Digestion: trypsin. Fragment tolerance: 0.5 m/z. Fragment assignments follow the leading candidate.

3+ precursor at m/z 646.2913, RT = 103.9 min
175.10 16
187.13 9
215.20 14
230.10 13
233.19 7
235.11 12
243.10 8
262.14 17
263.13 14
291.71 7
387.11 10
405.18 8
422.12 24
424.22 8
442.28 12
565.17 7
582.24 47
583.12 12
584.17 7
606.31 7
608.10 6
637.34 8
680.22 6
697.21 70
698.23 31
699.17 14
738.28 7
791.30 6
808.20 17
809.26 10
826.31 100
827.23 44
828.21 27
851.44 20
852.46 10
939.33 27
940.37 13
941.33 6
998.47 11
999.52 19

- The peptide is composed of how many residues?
  It has 15 residues.

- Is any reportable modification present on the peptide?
  Yes, the following: carbamidomethylation on C12 and carbamidomethylation on C13.

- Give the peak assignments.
  175.10 -> y(1) | 187.13 -> a(2) | 215.20 -> b(2) | 262.14 -> y(2) | 291.71 -> y(4)^2+ | 405.18 -> y(3)-NH3 | 422.12 -> y(3) | 424.22 -> b(4)-H2O | 442.28 -> b(4) | 565.17 -> y(4)-NH3 | 582.24 -> y(4) | 583.12 -> y(4) M+1 | 680.22 -> y(5)-NH3 | 697.21 -> y(5) | 698.23 -> y(5) M+1 | 808.20 -> y(6)-H2O | 826.31 -> y(6) | 827.23 -> y(6) M+1 | 851.44 -> b(7) | 852.46 -> b(7) M+1 | 939.33 -> y(7) | 940.37 -> y(7) M+1 | 998.47 -> b(8)

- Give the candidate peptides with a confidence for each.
  ITKVYMDFLEDC[Carbamidomethyl]C[Carbamidomethyl]SR
Reliability: 0.99
Also possible: none

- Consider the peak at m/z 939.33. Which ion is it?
  The m/z 939.33 peak is y(7), meaning the last 7 residues (LEDCCSR), charge 1+.

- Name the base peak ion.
  Peak m/z 826.31 -> y(6): the last 6 residues (EDCCSR), charge 1+.

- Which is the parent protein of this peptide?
  Afamin (Afm, O89020), residues 373 to 387.